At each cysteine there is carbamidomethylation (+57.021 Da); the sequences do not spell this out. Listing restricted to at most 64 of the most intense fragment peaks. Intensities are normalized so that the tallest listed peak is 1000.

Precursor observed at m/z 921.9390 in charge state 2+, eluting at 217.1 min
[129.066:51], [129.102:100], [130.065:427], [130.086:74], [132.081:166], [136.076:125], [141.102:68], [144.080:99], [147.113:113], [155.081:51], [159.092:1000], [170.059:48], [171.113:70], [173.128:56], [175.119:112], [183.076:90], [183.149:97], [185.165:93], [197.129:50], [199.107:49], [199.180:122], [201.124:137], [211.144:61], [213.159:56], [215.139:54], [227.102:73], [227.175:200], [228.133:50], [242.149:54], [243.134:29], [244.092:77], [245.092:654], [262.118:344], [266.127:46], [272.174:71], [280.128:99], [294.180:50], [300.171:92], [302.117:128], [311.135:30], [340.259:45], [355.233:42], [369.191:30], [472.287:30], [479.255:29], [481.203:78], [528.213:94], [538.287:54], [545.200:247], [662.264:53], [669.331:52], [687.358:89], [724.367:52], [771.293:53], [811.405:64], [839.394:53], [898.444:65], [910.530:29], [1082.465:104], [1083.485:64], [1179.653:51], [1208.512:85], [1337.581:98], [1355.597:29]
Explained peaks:
m/z 129.066: b2
m/z 159.092: imm. W
m/z 244.092: b3
m/z 262.118: y2
m/z 302.117: internal PGM(ox)
m/z 481.203: b6-CH4SO
m/z 528.213: internal PGM(ox)PE
m/z 538.287: internal PEPTI
m/z 545.200: b6
m/z 724.367: internal PEPTIW
m/z 771.293: b8
m/z 1082.465: b11
m/z 1337.581: b13-H2O
m/z 1355.597: b13
Shortlist:
1. GADPGM(ox)PEPTIWSLLWG | good
Modifications: oxidation on M6; Elemental formula: C85H123N19O25S; Intensity explained: 35%; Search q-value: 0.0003; Order taken from the database: G1-A2, P4-M6, P7-E8, P9-I11, W12-S13, W16-G17

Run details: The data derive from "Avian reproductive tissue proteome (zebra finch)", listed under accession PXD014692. The sample was prepared from Taeniopygia guttata. Digestion protease: trypsin. Note that the data were acquired on Q Exactive with HCD fragmentation.